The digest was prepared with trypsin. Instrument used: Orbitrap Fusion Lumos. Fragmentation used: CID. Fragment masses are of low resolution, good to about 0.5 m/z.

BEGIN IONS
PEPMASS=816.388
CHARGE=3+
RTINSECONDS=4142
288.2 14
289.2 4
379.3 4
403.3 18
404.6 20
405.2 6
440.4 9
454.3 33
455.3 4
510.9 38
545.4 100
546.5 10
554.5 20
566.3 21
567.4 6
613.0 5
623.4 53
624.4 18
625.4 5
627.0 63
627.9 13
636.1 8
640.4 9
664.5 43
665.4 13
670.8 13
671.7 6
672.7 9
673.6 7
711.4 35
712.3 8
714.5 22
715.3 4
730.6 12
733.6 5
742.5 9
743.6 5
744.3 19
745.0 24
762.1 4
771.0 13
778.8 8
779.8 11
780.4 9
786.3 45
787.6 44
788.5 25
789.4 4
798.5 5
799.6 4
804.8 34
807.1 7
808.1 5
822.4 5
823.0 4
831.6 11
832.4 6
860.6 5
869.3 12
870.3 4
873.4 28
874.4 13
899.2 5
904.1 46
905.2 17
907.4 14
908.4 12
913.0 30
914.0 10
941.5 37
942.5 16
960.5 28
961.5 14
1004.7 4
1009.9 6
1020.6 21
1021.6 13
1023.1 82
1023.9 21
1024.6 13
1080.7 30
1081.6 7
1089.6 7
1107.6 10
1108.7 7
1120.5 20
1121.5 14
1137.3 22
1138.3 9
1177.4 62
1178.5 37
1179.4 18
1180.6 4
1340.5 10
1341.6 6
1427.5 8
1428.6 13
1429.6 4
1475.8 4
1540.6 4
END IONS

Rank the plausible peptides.
(tmt)-HSADAPVLSYGC(cam)SSYGYDLR, probability 0.99

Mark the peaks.
mz,ion
288.2,y2
403.3,y3
454.3,b2 or b7²⁺
510.9,b8²⁺
554.5,b9²⁺
566.3,y4
567.4,y4 iso1
623.4,y5
624.4,y5 iso1
627.0,b10-H2O²⁺
636.1,b10²⁺
640.4,b4
664.5,b11²⁺
670.8,y11²⁺
711.4,b5
712.3,b5 iso1
714.5,y12²⁺
744.3,b12²⁺
771.0,y13²⁺
780.4,a6
786.3,y6
787.6,b13²⁺
822.4,b14-H2O²⁺
831.6,b14²⁺
869.3,y15²⁺
873.4,y7
874.4,y7 iso1
904.1,b15-H2O²⁺ or y16²⁺
907.4,b7
913.0,b15²⁺
941.5,b16²⁺
960.5,y8
961.5,y8 iso1
1020.6,b8
1021.6,b8 iso1
1023.1,b17²⁺
1080.7,b18²⁺
1089.6,b9-H2O
1107.6,b9
1108.7,b9 iso1
1120.5,y9
1121.5,y9 iso1
1137.3,b19²⁺
1177.4,y10
1178.5,y10 iso1
1340.5,y11
1341.6,y11 iso1
1427.5,y12
1540.6,y13

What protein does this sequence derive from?
Deoxycytidine triphosphate deaminase (Synpcc7942_1900, Q31LY9), residues 27 to 46.

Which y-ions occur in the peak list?
y2, y3, y4, y5, y6, y7, y8, y9, y10, y11, y12, y13 and y15.

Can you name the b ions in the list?
b4, b5, b7, b8, b9, b10, b11, b12, b13, b14, b15, b16, b17, b18 and b19.